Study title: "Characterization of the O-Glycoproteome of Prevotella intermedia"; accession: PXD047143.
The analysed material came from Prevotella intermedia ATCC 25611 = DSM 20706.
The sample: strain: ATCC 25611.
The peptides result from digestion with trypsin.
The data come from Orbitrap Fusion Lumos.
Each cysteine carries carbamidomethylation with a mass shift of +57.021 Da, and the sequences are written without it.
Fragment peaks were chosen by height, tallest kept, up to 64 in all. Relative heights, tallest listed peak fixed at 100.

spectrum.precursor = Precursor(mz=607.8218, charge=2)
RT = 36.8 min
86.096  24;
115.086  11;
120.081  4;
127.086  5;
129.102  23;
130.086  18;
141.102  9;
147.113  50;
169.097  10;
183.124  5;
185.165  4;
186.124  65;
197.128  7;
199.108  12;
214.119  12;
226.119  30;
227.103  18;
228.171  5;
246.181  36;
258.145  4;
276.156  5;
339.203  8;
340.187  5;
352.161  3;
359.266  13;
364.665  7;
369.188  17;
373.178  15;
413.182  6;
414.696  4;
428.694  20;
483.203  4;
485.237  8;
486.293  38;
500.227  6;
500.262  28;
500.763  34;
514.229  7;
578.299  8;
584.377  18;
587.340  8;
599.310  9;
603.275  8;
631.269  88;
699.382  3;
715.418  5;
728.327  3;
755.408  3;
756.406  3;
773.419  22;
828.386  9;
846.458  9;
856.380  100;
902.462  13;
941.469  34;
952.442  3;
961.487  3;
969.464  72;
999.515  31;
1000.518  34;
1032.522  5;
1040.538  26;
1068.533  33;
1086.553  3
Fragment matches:
  147.113 y1
  246.181 y2
  359.266 y3
  584.377 y5
  715.418 y6
  846.458 y7
  961.487 y8
  1032.522 y9
  183.124 b1
  369.188 b3
  500.227 b4
  631.269 b5
  728.327 b6
  364.665 b6^2
  856.380 b7
  428.694 b7^2
  969.464 b8
  485.237 b8^2
  1068.533 b9
  129.102 y1-H2O
  130.086 y1-NH3
  228.171 y2-H2O
  352.161 b3-NH3
  483.203 b4-NH3
  952.442 b8-NH3
  603.275 a5
  828.386 a7
  941.469 a8
  1040.538 a9
  599.310 precursor-NH3^2
  226.119 int PQ
  339.203 int PQL
  86.096 L/I immonium
Shortlist:
1. [Delta:H(2)C(2)]-RADMMPQLVK, 85%
Error: -1.7 ppm
Explained intensity: 62%
Bond coverage: 9 of 9
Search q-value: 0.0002